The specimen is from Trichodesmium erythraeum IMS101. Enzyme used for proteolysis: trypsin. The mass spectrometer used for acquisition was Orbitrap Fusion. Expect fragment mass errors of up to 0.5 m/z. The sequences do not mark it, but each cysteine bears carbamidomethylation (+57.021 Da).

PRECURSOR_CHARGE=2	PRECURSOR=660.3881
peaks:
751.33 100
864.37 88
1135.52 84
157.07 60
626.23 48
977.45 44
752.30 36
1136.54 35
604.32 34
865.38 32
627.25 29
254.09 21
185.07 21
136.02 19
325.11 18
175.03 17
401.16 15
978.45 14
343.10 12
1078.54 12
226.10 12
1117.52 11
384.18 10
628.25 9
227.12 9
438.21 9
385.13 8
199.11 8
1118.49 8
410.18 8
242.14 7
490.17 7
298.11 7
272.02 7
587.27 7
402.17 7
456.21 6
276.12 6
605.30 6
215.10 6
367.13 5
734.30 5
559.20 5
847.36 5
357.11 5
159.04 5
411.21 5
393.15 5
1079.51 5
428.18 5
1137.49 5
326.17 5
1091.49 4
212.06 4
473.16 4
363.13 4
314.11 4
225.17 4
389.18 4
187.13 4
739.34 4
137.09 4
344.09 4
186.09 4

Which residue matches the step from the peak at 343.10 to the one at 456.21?
The residue matching the gap of 113.11 is leucine or isoleucine (L/I), residue mass 113.08.

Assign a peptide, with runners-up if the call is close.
{"AIGTLLFNTLTR": 0.99}

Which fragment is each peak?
[(157.07, "a2"), (175.03, "y1"), (185.07, "b2"), (242.14, "b3"), (276.12, "y2"), (325.11, "b4-H2O"), (343.10, "b4"), (389.18, "y3"), (428.18, "a5"), (438.21, "b5-H2O"), (456.21, "b5"), (473.16, "y4-NH3"), (490.17, "y4"), (587.27, "y5-NH3"), (604.32, "y5"), (605.30, "y5 iso1"), (734.30, "y6-NH3"), (751.33, "y6"), (752.30, "y6 iso1"), (847.36, "y7-NH3"), (864.37, "y7"), (865.38, "y7 iso1"), (977.45, "y8"), (978.45, "y8 iso1"), (1078.54, "y9"), (1079.51, "y9 iso1"), (1117.52, "y10-H2O"), (1135.52, "y10"), (1136.54, "y10 iso1")]